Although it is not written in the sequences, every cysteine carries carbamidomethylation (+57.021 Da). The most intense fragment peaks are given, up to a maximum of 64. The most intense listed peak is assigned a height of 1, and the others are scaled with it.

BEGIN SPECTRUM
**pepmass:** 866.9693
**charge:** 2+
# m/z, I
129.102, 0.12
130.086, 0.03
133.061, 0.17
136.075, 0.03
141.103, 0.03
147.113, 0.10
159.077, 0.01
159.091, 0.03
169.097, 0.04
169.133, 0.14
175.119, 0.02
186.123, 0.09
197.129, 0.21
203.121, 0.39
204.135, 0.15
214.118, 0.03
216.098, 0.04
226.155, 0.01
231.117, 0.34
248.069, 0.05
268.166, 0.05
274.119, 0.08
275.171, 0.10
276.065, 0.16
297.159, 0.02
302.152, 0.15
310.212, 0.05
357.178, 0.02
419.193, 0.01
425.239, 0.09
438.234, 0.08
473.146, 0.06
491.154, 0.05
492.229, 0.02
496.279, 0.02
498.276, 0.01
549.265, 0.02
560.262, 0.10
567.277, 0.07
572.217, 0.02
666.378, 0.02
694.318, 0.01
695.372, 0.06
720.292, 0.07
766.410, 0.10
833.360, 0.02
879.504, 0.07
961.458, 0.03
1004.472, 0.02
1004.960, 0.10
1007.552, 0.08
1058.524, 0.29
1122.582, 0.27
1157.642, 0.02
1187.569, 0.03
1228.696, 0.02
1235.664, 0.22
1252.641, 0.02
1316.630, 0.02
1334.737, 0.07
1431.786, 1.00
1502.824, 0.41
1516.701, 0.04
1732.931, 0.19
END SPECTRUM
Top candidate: MVAPVIDQLAKEYAGK
ID confidence: 99%
Molecular formula: C78H129N19O23S
Theoretical neutral mass: 1731.9229 Da
Matched intensity: 75%
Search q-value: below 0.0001
Protein match: Putative thioredoxin (Modular protein) (NVIE_024000, A0A060HT50)
Location: 146-161
Organism: Nitrososphaera viennensis
Precursor neutral mass: 1731.924 Da
Fragment assignments: y1-H2O 129.102, y1-NH3 130.086, Y immonium 136.075, int(AP-CO) 141.103, y1 147.113, int(AP) 169.097, int(PV-CO) 169.133, y2-H2O 186.123, int(PV) 197.129, a2 203.121, y2 204.135, b2 231.117, int(VAP) 268.166, y3 275.171, b3 302.152, int(PVI) 310.212, int(IDQ) 357.178, int(PVID) 425.239, y4 438.234, b5 498.276, y5-H2O 549.265, y5 567.277, y6 695.372, y7 766.410, y8 879.504, y9 1007.552, y10 1122.582, y11 1235.664, y12 1334.737, y13 1431.786, y14 1502.824, parent 1732.931

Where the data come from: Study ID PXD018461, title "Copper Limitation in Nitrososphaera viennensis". Species: Nitrososphaera viennensis EN76. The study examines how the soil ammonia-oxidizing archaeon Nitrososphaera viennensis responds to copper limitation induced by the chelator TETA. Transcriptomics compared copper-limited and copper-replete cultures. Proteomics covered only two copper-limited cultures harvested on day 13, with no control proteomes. The protease used was trypsin. MS used: Q Exactive Plus. Processing: isotope clusters collapsed and converted to charge 1; other peaks left as measured.